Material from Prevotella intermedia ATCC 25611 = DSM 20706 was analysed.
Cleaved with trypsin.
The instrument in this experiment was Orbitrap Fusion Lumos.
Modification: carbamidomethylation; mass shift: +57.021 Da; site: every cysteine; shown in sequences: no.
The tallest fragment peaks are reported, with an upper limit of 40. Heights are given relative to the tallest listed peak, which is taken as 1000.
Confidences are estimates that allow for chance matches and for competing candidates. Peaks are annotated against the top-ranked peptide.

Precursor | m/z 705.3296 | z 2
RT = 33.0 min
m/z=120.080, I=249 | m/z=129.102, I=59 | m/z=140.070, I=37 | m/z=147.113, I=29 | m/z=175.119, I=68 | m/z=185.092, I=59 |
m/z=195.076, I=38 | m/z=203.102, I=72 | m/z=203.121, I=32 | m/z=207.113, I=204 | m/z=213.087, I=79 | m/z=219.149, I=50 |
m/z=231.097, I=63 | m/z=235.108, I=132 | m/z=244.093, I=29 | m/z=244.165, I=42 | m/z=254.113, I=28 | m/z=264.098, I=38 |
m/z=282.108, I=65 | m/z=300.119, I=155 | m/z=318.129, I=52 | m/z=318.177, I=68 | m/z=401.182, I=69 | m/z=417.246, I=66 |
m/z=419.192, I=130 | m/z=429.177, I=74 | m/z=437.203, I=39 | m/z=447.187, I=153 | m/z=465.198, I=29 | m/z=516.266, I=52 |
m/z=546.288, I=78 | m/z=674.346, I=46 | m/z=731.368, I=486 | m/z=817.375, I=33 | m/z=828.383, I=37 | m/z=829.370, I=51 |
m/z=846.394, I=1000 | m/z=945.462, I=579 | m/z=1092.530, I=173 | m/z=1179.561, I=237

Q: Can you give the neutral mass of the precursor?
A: 1408.645 Da, where the mass equals 2 times (m/z − 1.00728).

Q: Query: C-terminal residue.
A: R, that is, arginine.

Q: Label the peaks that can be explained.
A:
175.119	y1 +R
417.246	y3 +IE
546.288	y4 +E
674.346	y5 +Q
731.368	y6 +G
846.394	y7 +D
945.462	y8 +V
1092.530	y9 +F
1179.561	y10 +S
231.097	b2 +ET
318.129	b3 +S
465.198	b4 +F
828.383	y7-H2O
829.370	y7-NH3
213.087	b2-H2O
300.119	b3-H2O
447.187	b4-H2O
203.102	a2
437.203	a4
207.113	SF-CO internal
235.108	SF internal
419.192	FVDG internal
120.080	imm(F)

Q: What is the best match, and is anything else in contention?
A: ETSFVDGQEIER (99%)

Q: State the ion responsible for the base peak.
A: m/z 846.394: y7, the last 7 residues (DGQEIER), charge 1+.

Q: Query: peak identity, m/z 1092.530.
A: The ion at m/z 1092.530 is y9, corresponding to the last 9 residues (FVDGQEIER), charge 1+.

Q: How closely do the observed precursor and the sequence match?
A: The theoretical m/z is 705.3308, which gives an error of -1.7 ppm.

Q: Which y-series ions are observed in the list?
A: y1, y3, y4, y5, y6, y7, y8, y9 and y10.